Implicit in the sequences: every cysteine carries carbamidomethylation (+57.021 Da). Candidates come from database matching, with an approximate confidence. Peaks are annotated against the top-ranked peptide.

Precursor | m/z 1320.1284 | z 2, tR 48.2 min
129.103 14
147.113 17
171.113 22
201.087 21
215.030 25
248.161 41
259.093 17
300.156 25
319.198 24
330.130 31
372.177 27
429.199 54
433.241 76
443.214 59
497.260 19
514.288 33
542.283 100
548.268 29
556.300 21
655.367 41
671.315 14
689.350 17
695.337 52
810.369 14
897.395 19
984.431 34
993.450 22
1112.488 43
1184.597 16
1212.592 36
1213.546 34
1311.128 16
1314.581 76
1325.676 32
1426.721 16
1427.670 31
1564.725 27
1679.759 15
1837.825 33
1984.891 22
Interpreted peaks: 129.103 = y1-H2O, 147.113 = y1, 171.113 = b2, 201.087 = internal AE, 248.161 = y2, 259.093 = internal EE, 300.156 = b3, 319.198 = y3, 330.130 = internal AEE, 372.177 = internal EEL, 429.199 = b4, 433.241 = y4, 443.214 = internal AEEL, 514.288 = a5, 542.283 = b5, 548.268 = y5, 655.367 = b6, 695.337 = y6, 810.369 = y7, 897.395 = y8, 984.431 = y9, 1112.488 = y11, 1184.597 = a11, 1212.592 = b11, 1311.128 = prec-H2O^2, 1314.581 = y13, 1325.676 = b12, 1426.721 = b13, 1427.670 = y14, 1564.725 = y15, 1679.759 = y16, 1837.825 = y18, 1984.891 = y19
Best match: VAEELIFGTDHITTGASSDFDNATK (confidence 99%)
Formula: C114H175N29O43
Monoisotopic mass: 2638.2399 Da
Error: +0.9 ppm
Share of listed intensity explained: 88%
Bonds covered: 21 of 24
From protein: ATP-dependent zinc metalloprotease YME1L1 (YME1L1, Q96TA2)
Species: Homo sapiens
Precursor neutral mass: 2638.242 Da

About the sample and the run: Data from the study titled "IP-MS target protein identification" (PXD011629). The sample: material: SDS-PAGE gel band of immunoprecipitate; treatment: immunoprecipitation with monoclonal antibody; extract: antibody pull-down, in-gel digest. The protein sample was treated with trypsin for digestion. Which fragmentation method? HCD.